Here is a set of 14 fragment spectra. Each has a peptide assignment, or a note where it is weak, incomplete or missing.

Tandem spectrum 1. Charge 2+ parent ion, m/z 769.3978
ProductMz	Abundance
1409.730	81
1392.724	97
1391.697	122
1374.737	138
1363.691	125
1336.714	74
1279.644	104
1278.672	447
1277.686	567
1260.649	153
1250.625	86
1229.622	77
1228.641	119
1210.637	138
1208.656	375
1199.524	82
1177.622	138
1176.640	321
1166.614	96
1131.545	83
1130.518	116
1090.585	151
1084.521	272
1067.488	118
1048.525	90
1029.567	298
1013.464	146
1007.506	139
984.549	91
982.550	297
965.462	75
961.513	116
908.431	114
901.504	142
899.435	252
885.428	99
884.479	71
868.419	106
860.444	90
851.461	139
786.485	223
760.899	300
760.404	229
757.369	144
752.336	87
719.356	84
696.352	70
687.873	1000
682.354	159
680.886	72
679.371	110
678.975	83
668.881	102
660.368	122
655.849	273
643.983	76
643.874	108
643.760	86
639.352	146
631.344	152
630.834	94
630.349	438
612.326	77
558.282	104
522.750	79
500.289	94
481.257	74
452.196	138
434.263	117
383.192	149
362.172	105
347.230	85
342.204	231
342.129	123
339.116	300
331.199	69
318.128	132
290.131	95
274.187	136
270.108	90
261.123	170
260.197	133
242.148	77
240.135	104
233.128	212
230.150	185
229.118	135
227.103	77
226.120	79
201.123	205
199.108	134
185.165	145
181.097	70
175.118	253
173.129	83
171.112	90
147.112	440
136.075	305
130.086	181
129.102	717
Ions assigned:
y1+ +K	147.112
y2+ +L	260.197
y3+ +S	347.230
y4+ +S	434.263
y7+ +RPV	786.485
y8+ +D	901.504
y9+ +Q	1029.567
y10+ +F	1176.640
y11+ +T	1277.686
y11++	639.352
y12+ +P	1374.737
y12++	687.873
b2+ +YP	261.123
b3+ +T	362.172
b7+	908.431
b12+	1391.697
b12++	696.352
y1-H2O+	129.102
y1-NH3+	130.086
y8-NH3+	884.479
y11-NH3+	1260.649
y11-H2O++	630.349
y11-NH3++	630.834
a2+	233.128
prec-H2O++	760.404
prec-NH3++	760.899
imm(Y)	136.075
Top candidate: YPTFQDRPVSSLK
Conf.: very likely
Runners-up: none
Modified residues: none | Mass error: -8.2 ppm | Bond coverage: 11 of 12

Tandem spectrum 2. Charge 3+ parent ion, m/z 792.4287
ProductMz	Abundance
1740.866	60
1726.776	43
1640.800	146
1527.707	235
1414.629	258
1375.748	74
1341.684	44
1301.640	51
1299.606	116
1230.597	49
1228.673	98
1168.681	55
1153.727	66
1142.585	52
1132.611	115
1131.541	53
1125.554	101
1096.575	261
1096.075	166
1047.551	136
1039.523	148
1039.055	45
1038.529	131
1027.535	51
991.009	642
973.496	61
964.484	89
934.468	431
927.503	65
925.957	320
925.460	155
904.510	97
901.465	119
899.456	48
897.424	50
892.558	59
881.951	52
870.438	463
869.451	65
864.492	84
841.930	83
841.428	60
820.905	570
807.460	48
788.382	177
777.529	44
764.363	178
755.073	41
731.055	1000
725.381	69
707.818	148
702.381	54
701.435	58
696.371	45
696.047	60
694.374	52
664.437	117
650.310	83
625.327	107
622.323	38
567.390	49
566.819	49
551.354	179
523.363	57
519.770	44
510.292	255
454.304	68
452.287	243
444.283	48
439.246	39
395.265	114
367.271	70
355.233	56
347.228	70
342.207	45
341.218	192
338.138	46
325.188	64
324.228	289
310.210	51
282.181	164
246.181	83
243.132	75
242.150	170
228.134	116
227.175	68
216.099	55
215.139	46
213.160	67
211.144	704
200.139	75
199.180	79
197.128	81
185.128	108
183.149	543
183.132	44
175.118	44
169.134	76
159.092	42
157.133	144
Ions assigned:
y2+ +VK	246.181
y3+ +T	347.228
y4+ +Y	510.292
y5+ +D	625.327
y6+ +Y	788.382
y7+ +L	901.465
y8+ +H	1038.529
y8++	519.770
y9+ +S	1125.554
y10+ +C(pam)	1299.606
y10++	650.310
y11+ +D	1414.629
y11++	707.818
y12+ +L	1527.707
y12++	764.363
y13+ +I	1640.800
y13++	820.905
y14++ +V	870.438
y15++ +Q	934.468
y16++ +I	991.009
y17++ +L	1047.551
y18++ +P	1096.075
y18+++	731.055
b2+ +LA	185.128
b3+ +P	282.181
b4+ +L	395.265
y15-H2O++	925.460
y15-NH3++	925.957
a2+	157.133
a4+	367.271
int(PL-CO)	183.149
int(LI-CO)	199.180
int(QV-CO)	200.139
int(PL)	211.144
int(VI)	213.160
int(LI)	227.175
int(QV)	228.134
int(IQ)	242.150
int(PLI)	324.228
int(IQV)	341.218
int(LIQ)	355.233
int(PLIQ)	452.287
int(LIQV)	454.304
int(PLIQV)	551.354
int(PLIQVI)	664.437
y18++ isotope	1096.575
Top candidate: LAPLIQVILDC(pam)SHLYDYTVK
Conf.: very likely
Runners-up: none
Modified residues: propionamide on C11 | Mass error: +1.5 ppm | Bond coverage: 17 of 19

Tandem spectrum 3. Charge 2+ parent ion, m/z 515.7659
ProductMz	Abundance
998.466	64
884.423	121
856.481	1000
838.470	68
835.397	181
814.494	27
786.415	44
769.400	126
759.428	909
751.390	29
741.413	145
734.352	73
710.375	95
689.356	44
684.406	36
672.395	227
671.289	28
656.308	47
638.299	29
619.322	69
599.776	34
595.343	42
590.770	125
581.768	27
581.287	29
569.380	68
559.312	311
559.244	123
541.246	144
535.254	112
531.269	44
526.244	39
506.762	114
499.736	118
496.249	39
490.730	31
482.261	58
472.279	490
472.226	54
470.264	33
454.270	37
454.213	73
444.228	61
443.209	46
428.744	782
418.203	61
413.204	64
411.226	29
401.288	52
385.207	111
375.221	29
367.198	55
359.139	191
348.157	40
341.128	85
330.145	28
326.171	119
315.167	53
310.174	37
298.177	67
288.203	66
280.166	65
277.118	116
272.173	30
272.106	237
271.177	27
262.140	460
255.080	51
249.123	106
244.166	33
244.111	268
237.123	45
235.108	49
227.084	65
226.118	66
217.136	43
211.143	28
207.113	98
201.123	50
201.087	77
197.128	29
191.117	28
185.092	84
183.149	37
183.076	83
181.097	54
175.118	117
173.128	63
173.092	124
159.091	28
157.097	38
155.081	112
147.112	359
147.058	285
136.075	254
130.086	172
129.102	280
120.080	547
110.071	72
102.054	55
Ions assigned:
y1+ +K	147.112
y2+ +D	262.140
y3+ +I	375.221
y4+ +P	472.279
y5+ +S	559.312
y6+ +L	672.395
y7+ +S	759.428
y8+ +P	856.481
y8++	428.744
b2+ +(carb)-MP	272.106
b3+ +S	359.139
b4+ +L	472.226
b6+ +SP	656.308
b7+ +I	769.400
b8+ +D	884.423
y1-H2O+	129.102
y1-NH3+	130.086
y4-H2O+	454.270
y7-H2O+	741.413
y8-H2O+	838.470
b3-H2O+	341.128
b4-H2O+	454.213
b5-H2O+	541.246
b6-H2O+	638.299
b7-H2O+	751.390
a1+	147.058
a2+	244.111
a4+	444.228
prec-H2O++	506.762
int(PS-CO)	157.097
int(SL-CO)	173.128
int(PI-CO)	183.149
int(PS)	185.092
int(SL)	201.123
int(PI)	211.143
int(PSL-H2O)	280.166
int(PSL)	298.177
int(PID)	326.171
int(PSLS)	385.207
int(SPID)	413.204
int(PSLSP)	482.261
int(PSLSPI)	595.343
Top candidate: (carb)-MPSLSPIDK
Conf.: likely
Runners-up: none

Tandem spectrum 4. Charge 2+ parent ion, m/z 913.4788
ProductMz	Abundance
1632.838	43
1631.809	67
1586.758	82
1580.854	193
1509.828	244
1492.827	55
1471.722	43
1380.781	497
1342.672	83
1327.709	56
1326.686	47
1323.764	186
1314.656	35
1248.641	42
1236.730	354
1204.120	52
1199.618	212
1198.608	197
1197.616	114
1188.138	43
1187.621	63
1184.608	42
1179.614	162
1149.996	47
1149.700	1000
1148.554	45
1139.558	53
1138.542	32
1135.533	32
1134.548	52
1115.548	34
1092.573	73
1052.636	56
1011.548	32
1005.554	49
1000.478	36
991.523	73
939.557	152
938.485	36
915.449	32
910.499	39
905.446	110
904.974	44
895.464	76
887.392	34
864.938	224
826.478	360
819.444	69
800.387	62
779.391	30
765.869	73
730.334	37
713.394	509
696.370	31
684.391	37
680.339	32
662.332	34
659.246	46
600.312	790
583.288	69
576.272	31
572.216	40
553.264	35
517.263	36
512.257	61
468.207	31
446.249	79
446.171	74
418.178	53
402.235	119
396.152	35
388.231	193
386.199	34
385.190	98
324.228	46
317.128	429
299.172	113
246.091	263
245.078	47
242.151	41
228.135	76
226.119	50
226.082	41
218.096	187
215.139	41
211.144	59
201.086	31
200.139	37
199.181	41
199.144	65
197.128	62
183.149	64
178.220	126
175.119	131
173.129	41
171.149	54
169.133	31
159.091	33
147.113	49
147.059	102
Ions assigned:
y1+ +R	175.119
y3+ +NV	388.231
y5+ +PD	600.312
y6+ +L	713.394
y7+ +L	826.478
y8+ +L	939.557
y10+ +PL	1149.700
y11+ +S	1236.730
y12+ +S	1323.764
y13+ +G	1380.781
y14+ +E	1509.828
y15+ +A	1580.854
b2+ +C(pam)A	246.091
b3+ +A	317.128
b4+ +E	446.171
b9+	887.392
b10+ +L	1000.478
y5-NH3+	583.288
y6-NH3+	696.370
b6-H2O+	572.216
b7-H2O+	659.246
a1+	147.059
a2+	218.096
a4+	418.178
int(PL-CO)	183.149
int(AE)	201.086
int(PL)	211.144
int(PLL)	324.228
Top candidate: C(pam)AAEGSSPLLLLPDNVR
Conf.: likely
Runners-up: none

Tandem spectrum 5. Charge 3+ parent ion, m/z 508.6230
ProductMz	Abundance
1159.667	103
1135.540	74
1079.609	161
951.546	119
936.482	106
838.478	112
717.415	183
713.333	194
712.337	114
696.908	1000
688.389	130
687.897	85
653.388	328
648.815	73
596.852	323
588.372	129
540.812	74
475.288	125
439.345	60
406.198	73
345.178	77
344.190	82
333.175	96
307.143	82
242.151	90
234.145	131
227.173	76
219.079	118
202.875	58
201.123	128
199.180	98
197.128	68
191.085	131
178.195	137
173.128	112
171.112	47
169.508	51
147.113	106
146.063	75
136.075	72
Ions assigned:
y1+ +K	147.113
y2+ +S	234.145
y4+ +LQ	475.288
y5+ +I	588.372
y7+ +VE(na)	838.478
y8+ +L	951.546
y9+ +Q	1079.609
y10++ +L	596.852
y11++ +L	653.388
y12++ +S	696.908
b2+ +MS	219.079
b8+	936.482
y3-H2O+	344.190
y3-NH3+	345.178
y12-H2O++	687.897
y12-NH3++	688.389
a2+	191.085
int(SL-CO)	173.128
int(LL-CO)	199.180
int(SL)	201.123
int(LL)	227.173
int(LQ)	242.151
Top candidate: MSLLQLVEILQSK and a sodium ion in place of a proton (+21.982 Da), position not fixed by the fragments
Conf.: very likely
Runners-up: none

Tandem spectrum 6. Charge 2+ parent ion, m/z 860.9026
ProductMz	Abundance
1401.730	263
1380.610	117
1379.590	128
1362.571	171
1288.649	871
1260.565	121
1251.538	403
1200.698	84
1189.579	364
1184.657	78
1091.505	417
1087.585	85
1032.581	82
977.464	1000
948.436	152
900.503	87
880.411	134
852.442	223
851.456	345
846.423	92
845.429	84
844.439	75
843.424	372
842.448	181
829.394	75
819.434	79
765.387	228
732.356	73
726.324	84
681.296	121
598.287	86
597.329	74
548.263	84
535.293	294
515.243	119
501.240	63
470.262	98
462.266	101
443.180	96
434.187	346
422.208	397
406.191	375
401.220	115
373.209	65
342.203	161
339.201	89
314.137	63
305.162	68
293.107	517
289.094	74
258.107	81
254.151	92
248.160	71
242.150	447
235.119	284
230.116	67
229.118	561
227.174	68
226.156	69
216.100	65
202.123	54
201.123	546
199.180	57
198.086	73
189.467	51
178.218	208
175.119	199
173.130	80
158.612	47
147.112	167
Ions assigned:
y1+ +K	147.112
y2+ +T	248.160
y3+ +C(pam)	422.208
y4+ +I	535.293
y6+ +TE	765.387
y7+ +D	880.411
y8+ +P	977.464
y9+ +N	1091.505
y10+ +C(cam)	1251.538
y11+ +Q	1379.590
b2+ +DI	229.118
b3+ +L	342.203
b4+ +Q	470.262
y11-NH3+	1362.571
y11-H2O++	681.296
b6-H2O+	726.324
a2+	201.123
int(PDT)	314.137
int(PDTE)	443.180
Top candidate: DILQC(cam)NPDTEIC(pam)TK
Conf.: very likely
Runners-up: none
Modified residues: carbamidomethylation on C5 and propionamide on C12 | Mass error: +5.7 ppm | Bond coverage: 11 of 13

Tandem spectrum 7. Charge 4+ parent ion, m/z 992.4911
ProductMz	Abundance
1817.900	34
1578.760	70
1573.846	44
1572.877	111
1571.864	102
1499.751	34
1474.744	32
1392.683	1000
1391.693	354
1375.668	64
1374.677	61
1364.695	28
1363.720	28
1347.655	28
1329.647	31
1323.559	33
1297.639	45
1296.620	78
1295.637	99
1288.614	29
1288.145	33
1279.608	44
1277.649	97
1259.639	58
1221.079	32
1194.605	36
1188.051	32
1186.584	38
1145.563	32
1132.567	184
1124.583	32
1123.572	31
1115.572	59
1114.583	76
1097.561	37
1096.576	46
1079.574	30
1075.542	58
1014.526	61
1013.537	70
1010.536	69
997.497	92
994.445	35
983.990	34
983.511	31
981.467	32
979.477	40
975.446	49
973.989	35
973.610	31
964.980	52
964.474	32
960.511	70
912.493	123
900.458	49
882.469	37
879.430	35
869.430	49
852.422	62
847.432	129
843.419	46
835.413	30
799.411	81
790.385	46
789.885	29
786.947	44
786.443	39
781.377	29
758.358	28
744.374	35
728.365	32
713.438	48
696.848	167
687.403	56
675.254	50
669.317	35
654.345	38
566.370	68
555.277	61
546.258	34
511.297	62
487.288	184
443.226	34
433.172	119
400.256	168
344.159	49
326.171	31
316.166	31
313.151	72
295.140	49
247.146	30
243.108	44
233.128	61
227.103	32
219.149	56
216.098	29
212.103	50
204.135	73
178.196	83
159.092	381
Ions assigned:
y2+ +GK	204.135
y4+ +PV	400.256
y5+ +S	487.288
y7+ +SI	687.403
y8+ +C(cam)	847.432
y9+ +I	960.511
y10+ +D	1075.542
y11+ +G	1132.567
y12+ +Y	1295.637
y13+ +P	1392.683
y13++	696.848
y14+ +W	1578.760
y14++	789.885
y23++	1288.145
b2+ +VF	247.146
b7+	728.365
b8+ +A	799.411
b9+ +I	912.493
b10+ +T	1013.537
b11+ +T	1114.583
b12+ +Y	1277.649
b13+ +N	1391.693
b16++ +PNT	852.422
b22++	1194.605
y13-NH3+	1375.668
y14-NH3++	781.377
y23-NH3++	1279.608
b3-H2O+	316.166
b11-H2O+	1096.576
b12-H2O+	1259.639
b13-NH3+	1374.677
b16-H2O++	843.419
b17-NH3++	900.458
b18-H2O++	964.474
b18-NH3++	964.980
a2+	219.149
int(NP)	212.103
int(NT)	216.098
int(NQ)	243.108
int(PNT-H2O)	295.140
int(PNT)	313.151
int(TNQ)	344.159
int(PYGD)	433.172
int(VTNQ)	443.226
int(PYGDI)	546.258
int(PNTLE)	555.277
int(PNTLEV)	654.345
imm(W)	159.092
y14++ isotope	790.385
Top candidate: VFSVGTHAITTYNPNTLEVTNQWPYGDIC(cam)SISPVGK at M+1
Conf.: very likely
Runners-up: VFSVGTHAITTYNPNTLEVTN(deam)QWPYGDIC(cam)SISPVGK (long shot)
Modified residues: carbamidomethylation on C29 | Bond coverage: 20 of 35

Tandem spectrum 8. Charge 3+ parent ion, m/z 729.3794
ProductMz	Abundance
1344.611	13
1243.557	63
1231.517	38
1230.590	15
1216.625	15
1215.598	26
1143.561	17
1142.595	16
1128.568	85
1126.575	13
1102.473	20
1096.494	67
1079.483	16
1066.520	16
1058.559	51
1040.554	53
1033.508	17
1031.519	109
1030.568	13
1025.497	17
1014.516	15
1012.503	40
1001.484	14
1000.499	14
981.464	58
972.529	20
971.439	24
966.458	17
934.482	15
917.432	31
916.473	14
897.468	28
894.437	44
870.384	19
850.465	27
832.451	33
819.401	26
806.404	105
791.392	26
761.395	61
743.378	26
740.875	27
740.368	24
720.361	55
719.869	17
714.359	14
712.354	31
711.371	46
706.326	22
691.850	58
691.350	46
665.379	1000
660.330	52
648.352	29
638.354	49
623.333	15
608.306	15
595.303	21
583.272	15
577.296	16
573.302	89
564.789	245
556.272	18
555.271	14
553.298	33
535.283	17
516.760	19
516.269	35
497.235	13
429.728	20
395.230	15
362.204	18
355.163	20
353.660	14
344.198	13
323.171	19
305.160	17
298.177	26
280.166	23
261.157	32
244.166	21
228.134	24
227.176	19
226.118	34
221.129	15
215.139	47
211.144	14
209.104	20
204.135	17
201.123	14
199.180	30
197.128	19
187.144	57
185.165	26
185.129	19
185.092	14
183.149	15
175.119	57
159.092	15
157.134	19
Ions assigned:
y4+	595.303
y6+ +PN	806.404
y8+ +PQ	1031.519
y9+ +P	1128.568
y9++	564.789
y10+ +S	1215.598
y10++	608.306
b2+ +AH	209.104
b8+	761.395
b9++ +P	429.728
b11+ +LS	1058.559
y4-H2O+	577.296
y7-NH3+	917.432
y9-NH3++	556.272
b8-H2O+	743.378
b11-H2O+	1040.554
a11+	1030.568
int(PVT-H2O)	280.166
int(PVT)	298.177
int(PPQ)	323.171
int(PPVT)	395.230
int(PND(cam)L)	497.235
int(PPVTSA)	553.298
Top candidate: AHPPVTSAPLSPPQPND(cam)LYK
Conf.: long shot
Runners-up: AHPPVTSAPLSPPQPNDLYK(cam) (long shot)

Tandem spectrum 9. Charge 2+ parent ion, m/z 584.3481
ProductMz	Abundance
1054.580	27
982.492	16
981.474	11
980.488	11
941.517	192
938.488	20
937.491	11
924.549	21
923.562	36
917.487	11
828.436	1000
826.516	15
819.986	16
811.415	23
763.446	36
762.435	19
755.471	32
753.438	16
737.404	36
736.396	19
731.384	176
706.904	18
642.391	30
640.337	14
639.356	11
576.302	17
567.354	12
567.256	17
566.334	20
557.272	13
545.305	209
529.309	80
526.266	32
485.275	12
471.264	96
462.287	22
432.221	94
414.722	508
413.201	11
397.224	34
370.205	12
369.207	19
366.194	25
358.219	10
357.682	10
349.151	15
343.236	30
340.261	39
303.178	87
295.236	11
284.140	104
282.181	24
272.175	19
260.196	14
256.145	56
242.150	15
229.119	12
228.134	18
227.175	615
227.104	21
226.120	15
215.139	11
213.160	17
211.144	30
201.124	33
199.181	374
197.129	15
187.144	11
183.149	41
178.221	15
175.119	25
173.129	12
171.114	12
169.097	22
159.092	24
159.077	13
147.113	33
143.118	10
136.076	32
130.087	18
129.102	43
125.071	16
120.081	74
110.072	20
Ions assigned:
y1+ +R	175.119
y3+ +E(cam)A	432.221
y4+ +L	545.305
y5+ +W	731.384
y5++	366.194
y6+ +P	828.436
y6++	414.722
y7+ +L	941.517
y7++	471.264
b2+ +LL	227.175
b3+ +L	340.261
y5-NH3++	357.682
y6-NH3+	811.415
a2+	199.181
int(LP-CO)	183.149
int(LP)	211.144
int(PW-CO)	256.145
int(PW)	284.140
int(LPW)	397.224
int(WLE(cam)A)	557.272
imm(W)	159.092
Top candidate: LLLPWLE(cam)AR
Conf.: long shot
Runners-up: none

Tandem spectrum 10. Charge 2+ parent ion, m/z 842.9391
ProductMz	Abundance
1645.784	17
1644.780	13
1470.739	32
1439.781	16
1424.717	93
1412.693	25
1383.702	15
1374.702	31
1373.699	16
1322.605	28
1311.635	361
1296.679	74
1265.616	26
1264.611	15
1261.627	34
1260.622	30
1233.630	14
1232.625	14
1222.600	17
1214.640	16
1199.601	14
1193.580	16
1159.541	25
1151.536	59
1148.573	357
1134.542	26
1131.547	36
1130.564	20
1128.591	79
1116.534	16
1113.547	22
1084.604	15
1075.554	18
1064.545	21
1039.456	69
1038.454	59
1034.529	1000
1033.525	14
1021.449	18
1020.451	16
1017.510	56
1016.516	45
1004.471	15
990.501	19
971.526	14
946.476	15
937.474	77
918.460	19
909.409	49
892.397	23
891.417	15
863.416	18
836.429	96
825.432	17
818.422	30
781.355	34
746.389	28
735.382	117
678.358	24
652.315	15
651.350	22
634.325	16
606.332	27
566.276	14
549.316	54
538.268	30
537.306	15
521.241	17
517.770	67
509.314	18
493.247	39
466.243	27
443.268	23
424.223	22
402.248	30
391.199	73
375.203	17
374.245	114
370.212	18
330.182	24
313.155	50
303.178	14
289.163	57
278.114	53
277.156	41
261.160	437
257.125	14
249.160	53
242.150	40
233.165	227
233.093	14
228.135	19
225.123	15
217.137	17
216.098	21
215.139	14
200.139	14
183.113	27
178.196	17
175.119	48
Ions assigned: no assignments
Top candidate: unassigned

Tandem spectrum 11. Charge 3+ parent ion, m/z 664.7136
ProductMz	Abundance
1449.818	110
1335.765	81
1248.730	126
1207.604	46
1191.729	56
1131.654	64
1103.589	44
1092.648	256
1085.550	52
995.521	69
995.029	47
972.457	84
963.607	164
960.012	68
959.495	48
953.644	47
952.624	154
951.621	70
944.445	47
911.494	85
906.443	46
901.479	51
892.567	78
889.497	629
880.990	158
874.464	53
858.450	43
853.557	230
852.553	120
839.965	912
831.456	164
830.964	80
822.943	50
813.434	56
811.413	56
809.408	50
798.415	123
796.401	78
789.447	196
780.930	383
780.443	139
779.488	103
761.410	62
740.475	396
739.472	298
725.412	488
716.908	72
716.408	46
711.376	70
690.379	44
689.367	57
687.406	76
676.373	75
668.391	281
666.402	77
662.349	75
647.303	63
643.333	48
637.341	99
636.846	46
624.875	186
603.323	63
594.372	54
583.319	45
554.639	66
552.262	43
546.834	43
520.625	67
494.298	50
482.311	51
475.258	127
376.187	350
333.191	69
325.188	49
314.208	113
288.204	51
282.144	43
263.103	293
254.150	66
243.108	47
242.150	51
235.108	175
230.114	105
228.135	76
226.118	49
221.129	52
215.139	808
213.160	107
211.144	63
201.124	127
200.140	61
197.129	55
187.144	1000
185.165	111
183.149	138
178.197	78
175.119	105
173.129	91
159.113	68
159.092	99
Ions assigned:
y1+ +R	175.119
y2+ +L	288.204
y5+ +H(cam)AI	666.402
y6+ +I	779.488
y7+ +L	892.567
y8+ +A	963.607
y8++	482.311
y9+ +E	1092.648
y9++	546.834
y10+ +V	1191.729
y11+ +G	1248.730
y11++	624.875
y12+ +S	1335.765
y12++	668.391
y13+ +N	1449.818
y13++	725.412
y14++ +Q	789.447
y15++ +T	839.965
y16++ +V	889.497
b2+ +TL	215.139
b3+ +V	314.208
y5-NH3++	325.188
y13-H2O++	716.408
y13-NH3++	716.908
y14-H2O++	780.443
y14-NH3++	780.930
y15-H2O++	830.964
y15-NH3++	831.456
y16-NH3++	880.990
b2-H2O+	197.129
a2+	187.144
int(VT-CO)	173.129
int(LV-CO)	185.165
int(VT)	201.124
int(LV)	213.160
int(TQ)	230.114
int(QN)	243.108
Top candidate: TLVTQNSGVEALIH(cam)AILR
Conf.: likely
Runners-up: none

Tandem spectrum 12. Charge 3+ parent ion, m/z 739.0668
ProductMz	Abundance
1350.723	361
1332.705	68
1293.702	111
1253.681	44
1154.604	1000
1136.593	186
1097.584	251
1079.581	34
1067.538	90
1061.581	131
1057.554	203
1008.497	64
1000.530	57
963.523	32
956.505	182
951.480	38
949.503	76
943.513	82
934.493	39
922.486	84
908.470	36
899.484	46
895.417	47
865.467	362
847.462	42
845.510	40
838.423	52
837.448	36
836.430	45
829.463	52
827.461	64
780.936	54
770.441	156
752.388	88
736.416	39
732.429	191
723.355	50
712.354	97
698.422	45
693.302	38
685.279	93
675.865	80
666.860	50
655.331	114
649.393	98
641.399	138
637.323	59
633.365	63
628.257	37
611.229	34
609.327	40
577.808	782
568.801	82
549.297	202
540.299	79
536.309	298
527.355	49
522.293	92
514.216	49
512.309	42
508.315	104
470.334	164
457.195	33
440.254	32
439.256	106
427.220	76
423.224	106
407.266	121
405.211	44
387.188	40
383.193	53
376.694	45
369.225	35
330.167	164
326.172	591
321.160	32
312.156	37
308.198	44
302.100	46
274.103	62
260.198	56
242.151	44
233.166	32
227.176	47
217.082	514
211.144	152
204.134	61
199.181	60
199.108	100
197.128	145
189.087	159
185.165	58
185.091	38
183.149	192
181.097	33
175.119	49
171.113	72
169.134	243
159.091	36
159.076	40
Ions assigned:
y2+ +LK	260.198
y4+ +PL	470.334
y6+ +GN	641.399
y7+ +E	770.441
y8+ +E(cam)	956.505
y9+ +T	1057.554
y10+ +P	1154.604
y10++	577.808
y11+ +V	1253.681
y12+ +P	1350.723
y12++	675.865
y14++ +PL	780.936
y17++ +PLD	943.513
b2+ +SE	217.082
b3+ +L	330.167
b4+ +P	427.220
b5+ +L	540.299
b6+ +D	655.331
b7+ +P	752.388
b8+ +L	865.467
b10+ +PV	1061.581
y10-H2O+	1136.593
y10-H2O++	568.801
y12-H2O+	1332.705
y12-H2O++	666.860
b3-H2O+	312.156
b5-H2O+	522.293
b6-H2O+	637.323
b8-H2O+	847.462
a2+	189.087
a5+	512.309
int(PV-CO)	169.134
int(PT-CO)	171.113
int(PT-H2O)	181.097
int(LP-CO)	183.149
int(PV)	197.128
int(PT)	199.108
int(LL-CO)	199.181
int(LP)	211.144
int(LL)	227.176
int(PLP)	308.198
int(PLD)	326.172
int(PLPV)	407.266
int(PLDP)	423.224
int(LPLD)	439.256
int(PTE(cam)E)	514.216
int(PLDPL)	536.309
int(PLDPLP)	633.365
int(PTE(cam)EGN)	685.279
Top candidate: SELPLDPLPVPTE(cam)EGNPLLK
Conf.: toss-up
Runners-up: SELPLDPLPVPTEE(cam)GNPLLK (long shot)

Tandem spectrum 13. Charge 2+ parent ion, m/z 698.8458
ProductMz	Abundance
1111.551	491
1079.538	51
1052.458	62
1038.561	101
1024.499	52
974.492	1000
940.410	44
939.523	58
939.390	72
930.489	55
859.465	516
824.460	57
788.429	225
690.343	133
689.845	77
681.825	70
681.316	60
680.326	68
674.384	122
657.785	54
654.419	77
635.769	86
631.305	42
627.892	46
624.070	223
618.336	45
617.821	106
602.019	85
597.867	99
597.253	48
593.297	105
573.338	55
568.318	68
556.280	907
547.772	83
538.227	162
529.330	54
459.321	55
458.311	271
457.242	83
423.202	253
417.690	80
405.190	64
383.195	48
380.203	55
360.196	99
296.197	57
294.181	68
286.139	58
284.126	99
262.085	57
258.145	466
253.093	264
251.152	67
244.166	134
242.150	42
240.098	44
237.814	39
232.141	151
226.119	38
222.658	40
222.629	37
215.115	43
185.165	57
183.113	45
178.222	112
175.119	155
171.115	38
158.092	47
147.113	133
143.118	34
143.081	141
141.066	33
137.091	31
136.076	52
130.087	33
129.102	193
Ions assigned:
y1+ +R	175.119
y2+ +G	232.141
y4+ +LI	458.311
y5+ +D	573.338
y6+ +T	674.384
y7+ +N	788.429
y8+ +A	859.465
y9+ +D	974.492
y10+ +H	1111.551
y10++	556.280
b2+ +(cam)-DL	286.139
b3+ +H	423.202
b4+ +D	538.227
b8+	939.390
b9+ +L	1052.458
y1-NH3+	158.092
y2-NH3+	215.115
y10-NH3++	547.772
b3-H2O+	405.190
a2+	258.145
prec-H2O++	689.845
int(IG-CO)	143.118
int(IG)	171.115
int(LH)	251.152
int(HD)	253.093
Top candidate: (cam)-DLHDANTDLIGR
Conf.: toss-up
Runners-up: D(cam)LHDANTDLIGR (long shot)

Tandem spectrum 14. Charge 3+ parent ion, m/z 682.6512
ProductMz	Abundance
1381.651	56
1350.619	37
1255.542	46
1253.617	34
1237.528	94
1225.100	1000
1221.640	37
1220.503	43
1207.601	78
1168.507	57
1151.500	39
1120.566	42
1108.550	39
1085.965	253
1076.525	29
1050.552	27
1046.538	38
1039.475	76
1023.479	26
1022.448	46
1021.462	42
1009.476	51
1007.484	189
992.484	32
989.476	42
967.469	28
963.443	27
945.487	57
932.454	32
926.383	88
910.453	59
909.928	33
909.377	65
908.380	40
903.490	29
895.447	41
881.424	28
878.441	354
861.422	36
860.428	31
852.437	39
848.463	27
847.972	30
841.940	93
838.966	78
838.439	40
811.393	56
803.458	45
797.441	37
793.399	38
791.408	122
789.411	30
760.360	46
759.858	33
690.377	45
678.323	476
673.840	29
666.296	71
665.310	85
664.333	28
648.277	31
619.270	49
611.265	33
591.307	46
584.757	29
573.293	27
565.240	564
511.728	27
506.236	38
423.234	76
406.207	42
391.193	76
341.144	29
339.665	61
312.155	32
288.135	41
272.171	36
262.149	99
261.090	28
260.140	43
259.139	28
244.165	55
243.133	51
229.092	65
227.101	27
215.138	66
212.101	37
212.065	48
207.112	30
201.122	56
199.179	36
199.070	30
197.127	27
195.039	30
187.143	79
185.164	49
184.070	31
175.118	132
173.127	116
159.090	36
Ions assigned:
y1+ +R	175.118
y2+ +S	262.149
y3+ +E	391.193
y11+	1381.651
y12++ +H	759.858
b2+ +NN	229.092
b6+	665.310
y6-NH3+	760.360
b2-NH3+	212.065
b6-NH3+	648.277
Top candidate: NNDALHM(cam)SLESLIC(cam)ESR
Conf.: long shot
Runners-up: NNDALHMSLE(cam)SLIC(cam)ESR (long shot)

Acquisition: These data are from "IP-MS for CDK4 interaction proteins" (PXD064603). The sample analysed here came from Homo sapiens. Flag immunoprecipitation-mass spectrometry was used to find proteins that interact with CDK4, seeking deubiquitinases that control CDK4 stability. HEK-293T cells were transfected with Flag-tagged CDK4 or an empty Flag vector and the anti-Flag pull-downs were compared. Digestion enzyme: trypsin. Recorded with HCD fragmentation (instrument: Orbitrap Fusion Lumos).